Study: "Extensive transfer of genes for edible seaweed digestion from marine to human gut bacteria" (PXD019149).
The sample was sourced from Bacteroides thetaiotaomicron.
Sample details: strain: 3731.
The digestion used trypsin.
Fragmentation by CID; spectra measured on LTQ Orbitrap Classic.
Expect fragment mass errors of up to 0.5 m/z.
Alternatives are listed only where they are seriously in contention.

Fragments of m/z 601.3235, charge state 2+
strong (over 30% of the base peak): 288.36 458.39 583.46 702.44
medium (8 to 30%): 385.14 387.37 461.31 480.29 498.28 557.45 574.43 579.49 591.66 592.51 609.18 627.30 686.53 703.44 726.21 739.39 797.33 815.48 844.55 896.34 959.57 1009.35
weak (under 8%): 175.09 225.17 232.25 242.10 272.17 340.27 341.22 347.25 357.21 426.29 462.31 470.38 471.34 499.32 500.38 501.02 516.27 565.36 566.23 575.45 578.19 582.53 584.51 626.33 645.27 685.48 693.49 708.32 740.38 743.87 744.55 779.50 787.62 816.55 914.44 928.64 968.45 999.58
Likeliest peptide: ELDGTEVAVIR (0.99)
Precursor mass error: -2.1 ppm | Matched intensity: 39% | Backbone bonds with an ion: 9 of 10 | Precursor neutral mass: 1200.632 Da
Peaks accounted for:
  175.09 y1
  225.17 b2-H2O
  288.36 y2
  340.27 b3-H2O
  387.37 y3
  458.39 y4
  480.29 y9++
  498.28 b5-H2O
  499.32 b5-H2O iso1
  516.27 b5
  557.45 y5
  627.30 b6-H2O
  645.27 b6
  686.53 y6
  744.55 b7
  787.62 y7
  815.48 b8
  816.55 b8 iso1
  844.55 y8
  914.44 b9
  959.57 y9
  999.58 a10